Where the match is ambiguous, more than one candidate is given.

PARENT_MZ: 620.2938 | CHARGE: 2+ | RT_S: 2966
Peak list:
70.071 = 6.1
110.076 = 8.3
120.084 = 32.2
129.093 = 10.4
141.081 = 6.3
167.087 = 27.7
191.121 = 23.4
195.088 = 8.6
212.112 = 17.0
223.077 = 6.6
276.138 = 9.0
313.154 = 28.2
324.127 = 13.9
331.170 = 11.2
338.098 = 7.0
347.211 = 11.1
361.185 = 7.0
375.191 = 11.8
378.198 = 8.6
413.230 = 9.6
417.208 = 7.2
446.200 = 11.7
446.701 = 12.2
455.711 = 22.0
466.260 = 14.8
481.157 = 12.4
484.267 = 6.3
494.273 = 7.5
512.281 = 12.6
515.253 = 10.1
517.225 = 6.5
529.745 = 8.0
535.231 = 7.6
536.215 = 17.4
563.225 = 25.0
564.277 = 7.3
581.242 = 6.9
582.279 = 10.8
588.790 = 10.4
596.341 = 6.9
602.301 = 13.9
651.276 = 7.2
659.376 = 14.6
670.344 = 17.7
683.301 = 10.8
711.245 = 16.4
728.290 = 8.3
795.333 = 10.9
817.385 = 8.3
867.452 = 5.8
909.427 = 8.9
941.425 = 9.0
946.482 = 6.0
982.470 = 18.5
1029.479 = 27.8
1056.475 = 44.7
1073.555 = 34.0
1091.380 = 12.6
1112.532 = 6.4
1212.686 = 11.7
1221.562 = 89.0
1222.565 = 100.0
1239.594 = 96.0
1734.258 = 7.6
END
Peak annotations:
313.154: y2 +FF
512.281: y4 +KA
659.376: y5 +F
867.452: y7 +AH
982.470: y8 +D
581.242: b5
728.290: b6 +F
494.273: y4-H2O
563.225: b5-H2O
711.245: b6-NH3
909.427: b8-H2O
455.711: b8-NH3++
1056.475: b9-H2O
Match: QEDAHFKAFF - very high
Theoretical neutral mass: 1238.5720 Da | Error: +0.8 ppm | Intensity explained: 20% | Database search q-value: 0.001 | Measured neutral mass: 1238.573 Da

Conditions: Taxonomy: Homo sapiens. The study asks whether the peptide-editing chaperone tapasin focuses the MHC class I peptide repertoire toward high-affinity ligands. MHC class I peptides were eluted from 721.220 cells engineered to express tapasin and one of three closely related allomorphs: HLA-B*44:02 (tapasin dependent), HLA-B*44:05 (tapasin independent) or HLA-B*44:05 W147A (tapasin dependent). The peptides of each line were fractionated into pools and analysed by mass spectrometry. Keep in mind that nobody digested this sample with a protease before measuring it. Instrument for these spectra: TripleTOF 5600.